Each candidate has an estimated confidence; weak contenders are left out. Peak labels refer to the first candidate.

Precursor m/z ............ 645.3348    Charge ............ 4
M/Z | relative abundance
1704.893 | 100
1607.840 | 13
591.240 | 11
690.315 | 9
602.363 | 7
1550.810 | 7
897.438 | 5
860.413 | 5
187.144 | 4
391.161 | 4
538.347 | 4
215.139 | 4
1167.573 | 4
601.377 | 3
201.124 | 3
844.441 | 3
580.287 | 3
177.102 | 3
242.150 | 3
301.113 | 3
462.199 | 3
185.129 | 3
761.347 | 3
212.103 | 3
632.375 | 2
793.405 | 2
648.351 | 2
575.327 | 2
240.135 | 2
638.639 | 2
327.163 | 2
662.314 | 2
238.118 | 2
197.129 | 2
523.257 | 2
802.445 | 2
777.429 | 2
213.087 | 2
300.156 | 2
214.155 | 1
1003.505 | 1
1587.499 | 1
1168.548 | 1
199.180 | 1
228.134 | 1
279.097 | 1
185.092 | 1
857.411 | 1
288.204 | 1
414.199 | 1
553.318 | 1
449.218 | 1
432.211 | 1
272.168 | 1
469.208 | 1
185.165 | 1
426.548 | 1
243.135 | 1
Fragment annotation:
  288.204 y2
  538.347 y4
  575.327 y10(2+)
  1550.810 y14
  1607.840 y15
  1704.893 y16
  391.161 b3
  462.199 b4
  591.240 b5
  690.315 b6
  761.347 b7
  844.441 y16-NH3(2+)
  177.102 a1
  662.314 a6
  185.129 AL internal
  197.129 PV internal
  212.103 PGG internal
  242.150 AIG internal
  300.156 AEV internal
Proposed peptides:
1) [Carbamidomethyl]-FGEAEVALPGGC[Carbamidomethyl]AIGSRPVDLHIR | very weak
2) FGE[Carbamidomethyl]AEVALPGGC[Carbamidomethyl]AIGSRPVDLHIR | very weak
The site of the modification is ambiguous.

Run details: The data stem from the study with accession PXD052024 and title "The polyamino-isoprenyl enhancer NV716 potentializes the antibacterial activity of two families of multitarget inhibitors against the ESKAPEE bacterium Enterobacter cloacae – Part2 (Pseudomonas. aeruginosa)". Source organism: Pseudomonas aeruginosa BWHPSA046. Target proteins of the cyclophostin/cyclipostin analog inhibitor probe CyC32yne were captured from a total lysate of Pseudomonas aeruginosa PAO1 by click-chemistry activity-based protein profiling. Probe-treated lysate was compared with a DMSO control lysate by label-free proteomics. Conditions of this sample: strain: PAO1; material: total cell lysate; extract: streptavidin enrichment of desthiobiotin-clicked proteins. The protease here was trypsin. Instrument | Q Exactive Plus. Fragment peaks have been charge-reduced to 1+ wherever their charge could be determined.